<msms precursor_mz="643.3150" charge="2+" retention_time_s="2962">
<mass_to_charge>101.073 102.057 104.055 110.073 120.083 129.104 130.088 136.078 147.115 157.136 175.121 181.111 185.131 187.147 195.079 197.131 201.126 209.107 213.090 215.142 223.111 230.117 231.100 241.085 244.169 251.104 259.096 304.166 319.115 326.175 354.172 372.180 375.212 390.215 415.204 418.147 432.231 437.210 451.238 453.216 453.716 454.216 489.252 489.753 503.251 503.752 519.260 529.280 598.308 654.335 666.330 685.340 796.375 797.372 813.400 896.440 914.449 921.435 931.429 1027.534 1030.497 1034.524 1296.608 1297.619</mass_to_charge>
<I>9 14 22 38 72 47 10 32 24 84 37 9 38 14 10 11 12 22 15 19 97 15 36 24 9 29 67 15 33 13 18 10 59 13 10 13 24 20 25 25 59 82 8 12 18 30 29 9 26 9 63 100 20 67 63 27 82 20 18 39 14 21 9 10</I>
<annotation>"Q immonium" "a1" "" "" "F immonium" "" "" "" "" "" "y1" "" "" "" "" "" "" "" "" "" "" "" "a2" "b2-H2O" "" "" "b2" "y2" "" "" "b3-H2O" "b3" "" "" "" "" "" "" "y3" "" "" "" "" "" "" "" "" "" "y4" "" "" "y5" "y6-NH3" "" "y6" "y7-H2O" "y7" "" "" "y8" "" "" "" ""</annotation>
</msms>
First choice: EELTQSFFER (99%)
Calculated monoisotopic mass: 1284.5986 Da | Precursor mass error: +13.1 ppm | Matched intensity: 35% | Bond coverage: 8 of 9 | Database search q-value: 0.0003 | Precursor neutral mass: 1284.615 Da

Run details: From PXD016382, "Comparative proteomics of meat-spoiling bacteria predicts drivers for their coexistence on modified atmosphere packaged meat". Sample details: material: bacterial cells; medium: meat simulation medium; time: exponential growth phase. Protein cleavage by trypsin. The instrument in this experiment was Q Exactive HF-X; ions were fragmented by HCD.